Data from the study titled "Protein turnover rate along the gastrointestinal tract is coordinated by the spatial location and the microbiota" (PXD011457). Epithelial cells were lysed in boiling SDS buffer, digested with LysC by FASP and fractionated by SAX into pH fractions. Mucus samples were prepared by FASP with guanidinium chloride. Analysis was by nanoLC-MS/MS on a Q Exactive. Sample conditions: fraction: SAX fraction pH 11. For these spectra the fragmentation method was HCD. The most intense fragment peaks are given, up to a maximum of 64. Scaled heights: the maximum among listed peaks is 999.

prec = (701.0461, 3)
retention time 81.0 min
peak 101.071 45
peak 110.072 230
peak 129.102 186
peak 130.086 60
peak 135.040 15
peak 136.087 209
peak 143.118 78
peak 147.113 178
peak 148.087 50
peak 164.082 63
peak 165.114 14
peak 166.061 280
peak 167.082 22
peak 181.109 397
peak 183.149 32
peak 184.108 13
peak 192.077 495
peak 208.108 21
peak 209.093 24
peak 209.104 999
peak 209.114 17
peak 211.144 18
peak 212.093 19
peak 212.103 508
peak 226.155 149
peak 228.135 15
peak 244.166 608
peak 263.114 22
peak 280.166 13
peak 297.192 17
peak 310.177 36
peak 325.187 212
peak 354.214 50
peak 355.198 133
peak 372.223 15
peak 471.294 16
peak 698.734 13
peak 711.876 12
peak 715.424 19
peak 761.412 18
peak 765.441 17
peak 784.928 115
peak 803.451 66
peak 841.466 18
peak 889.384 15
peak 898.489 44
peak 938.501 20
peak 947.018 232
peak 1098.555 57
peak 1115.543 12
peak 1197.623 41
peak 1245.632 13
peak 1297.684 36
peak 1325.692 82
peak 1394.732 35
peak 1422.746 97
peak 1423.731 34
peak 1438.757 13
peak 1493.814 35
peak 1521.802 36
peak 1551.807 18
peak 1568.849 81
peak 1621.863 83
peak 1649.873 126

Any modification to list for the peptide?
Reportable modification: yes; carbamidomethylation on C12.

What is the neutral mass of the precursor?
The value is 2100.116 Da, the product of (m/z − 1.00728) and 3.

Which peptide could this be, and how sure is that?
AHPNLPILIREC(+57.02)SEVQPK - 0.99

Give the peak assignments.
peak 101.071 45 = imm. Q
peak 110.072 230 = imm. H
peak 129.102 186 = y_1-H2O
peak 130.086 60 = y_1-NH3
peak 135.040 15 = ?
peak 136.087 209 = ?
peak 143.118 78 = ?
peak 147.113 178 = y_1
peak 148.087 50 = ?
peak 164.082 63 = ?
peak 165.114 14 = ?
peak 166.061 280 = ?
peak 167.082 22 = ?
peak 181.109 397 = a_2
peak 183.149 32 = int LP-CO
peak 184.108 13 = int PN-CO
peak 192.077 495 = ?
peak 208.108 21 = ?
peak 209.093 24 = ?
peak 209.104 999 = b_2
peak 209.114 17 = ?
peak 211.144 18 = int LP
peak 212.093 19 = ?
peak 212.103 508 = int PN
peak 226.155 149 = y_2-H2O
peak 228.135 15 = int NL
peak 244.166 608 = y_2
peak 263.114 22 = ?
peak 280.166 13 = ?
peak 297.192 17 = ?
peak 310.177 36 = ?
peak 325.187 212 = int PNL
peak 354.214 50 = y_3-H2O
peak 355.198 133 = y_3-NH3
peak 372.223 15 = y_3
peak 471.294 16 = y_4
peak 698.734 13 = ?
peak 711.876 12 = ?
peak 715.424 19 = ?
peak 761.412 18 = ?
peak 765.441 17 = ?
peak 784.928 115 = y_13++
peak 803.451 66 = ?
peak 841.466 18 = y_14++
peak 889.384 15 = ?
peak 898.489 44 = y_15++
peak 938.501 20 = y_16-NH3++
peak 947.018 232 = y_16++
peak 1098.555 57 = ?
peak 1115.543 12 = ?
peak 1197.623 41 = ?
peak 1245.632 13 = y_10
peak 1297.684 36 = ?
peak 1325.692 82 = ?
peak 1394.732 35 = ?
peak 1422.746 97 = ?
peak 1423.731 34 = ?
peak 1438.757 13 = ?
peak 1493.814 35 = ?
peak 1521.802 36 = ?
peak 1551.807 18 = ?
peak 1568.849 81 = y_13
peak 1621.863 83 = ?
peak 1649.873 126 = ?